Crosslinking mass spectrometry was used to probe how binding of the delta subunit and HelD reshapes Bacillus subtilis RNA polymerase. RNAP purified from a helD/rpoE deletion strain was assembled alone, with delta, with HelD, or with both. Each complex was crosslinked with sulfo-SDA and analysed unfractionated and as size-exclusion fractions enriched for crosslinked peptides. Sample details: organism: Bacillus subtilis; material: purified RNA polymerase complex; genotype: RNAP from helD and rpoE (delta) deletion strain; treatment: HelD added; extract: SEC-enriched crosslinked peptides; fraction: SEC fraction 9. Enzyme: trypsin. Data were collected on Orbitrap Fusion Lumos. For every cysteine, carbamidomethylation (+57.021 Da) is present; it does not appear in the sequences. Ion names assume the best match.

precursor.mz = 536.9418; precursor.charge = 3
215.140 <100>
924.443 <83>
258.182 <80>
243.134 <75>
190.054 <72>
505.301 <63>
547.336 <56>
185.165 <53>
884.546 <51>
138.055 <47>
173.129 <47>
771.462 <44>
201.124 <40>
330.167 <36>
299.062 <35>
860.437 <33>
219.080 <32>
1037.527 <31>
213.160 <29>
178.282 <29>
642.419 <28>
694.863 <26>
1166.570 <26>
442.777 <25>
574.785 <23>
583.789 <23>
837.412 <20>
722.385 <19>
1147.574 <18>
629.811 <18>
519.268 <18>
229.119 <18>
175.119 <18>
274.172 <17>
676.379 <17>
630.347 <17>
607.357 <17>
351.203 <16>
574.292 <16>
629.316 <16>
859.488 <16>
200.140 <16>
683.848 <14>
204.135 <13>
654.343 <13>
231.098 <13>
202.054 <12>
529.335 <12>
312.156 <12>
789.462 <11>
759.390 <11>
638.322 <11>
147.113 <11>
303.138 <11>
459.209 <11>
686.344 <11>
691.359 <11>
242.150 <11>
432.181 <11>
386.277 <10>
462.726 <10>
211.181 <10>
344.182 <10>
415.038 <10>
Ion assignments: 147.113 is y1 | 204.135 is y2 | 215.140 is a2 | 243.134 is b2 | 312.156 is ETV-18 internal | 330.167 is ETV internal | 344.182 is b3 | 459.209 is ETVE internal | 462.726 is y8^2+ | 519.268 is y9^2+ | 574.785 is y10-18^2+ | 583.789 is y10^2+ | 683.848 is y12^2+ | 924.443 is y8 | 1037.527 is y9 | 1166.570 is y10
Peptide call: IETVELNEDAKYGK [secure]
Mods: none
Theoretical neutral mass: 1607.8043 Da
Precursor mass error: -0.4 ppm
Bonds covered: 7 of 13
Order taken from the database: I1-E2, N7-Y12